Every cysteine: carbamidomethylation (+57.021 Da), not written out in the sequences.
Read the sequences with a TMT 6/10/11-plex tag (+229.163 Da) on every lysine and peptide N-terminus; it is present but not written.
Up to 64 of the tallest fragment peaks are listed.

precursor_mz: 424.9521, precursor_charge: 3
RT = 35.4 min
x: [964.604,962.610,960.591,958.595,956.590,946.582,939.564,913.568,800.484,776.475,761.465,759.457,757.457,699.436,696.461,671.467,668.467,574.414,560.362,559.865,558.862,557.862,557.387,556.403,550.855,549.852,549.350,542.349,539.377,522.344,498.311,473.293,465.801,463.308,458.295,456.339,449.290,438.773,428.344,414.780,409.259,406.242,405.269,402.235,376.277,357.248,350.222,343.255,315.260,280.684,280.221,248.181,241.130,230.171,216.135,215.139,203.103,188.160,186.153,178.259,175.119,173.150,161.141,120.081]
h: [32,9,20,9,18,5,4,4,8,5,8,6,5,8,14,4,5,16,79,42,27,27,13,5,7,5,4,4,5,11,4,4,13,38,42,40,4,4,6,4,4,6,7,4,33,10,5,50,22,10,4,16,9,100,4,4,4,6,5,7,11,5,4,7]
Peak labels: 376.28: y1, 463.31: y2, 560.36: y3, 280.68: y3++, 409.26: y5++, 465.80: y6++, 343.26: b1, 456.34: b2, 557.39: b3, 357.25: b4++, 449.29: b6++, 542.35: y3-H2O, 699.44: y4-NH3, 350.22: y4-NH3++, 800.48: y5-NH3, 913.57: y6-NH3, 539.38: b3-H2O, 696.46: b4-NH3, 315.26: a1, 428.34: a2, 215.14: internal IT, 230.17: intact tag
Putative peptide: IITRPSK - 99%
Modified residues: only the fixed ones
Chemical formula: C52[13C]8H107N13[15N]2O14
Share of listed intensity explained: 52%
Cleavages seen: 6 of 6
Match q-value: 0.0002
Precursor neutral mass: 1271.834 Da

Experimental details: Organism: Cricetulus griseus. The peptides come from proteins digested with trypsin. Instrument = Orbitrap Fusion Lumos; fragmentation = HCD.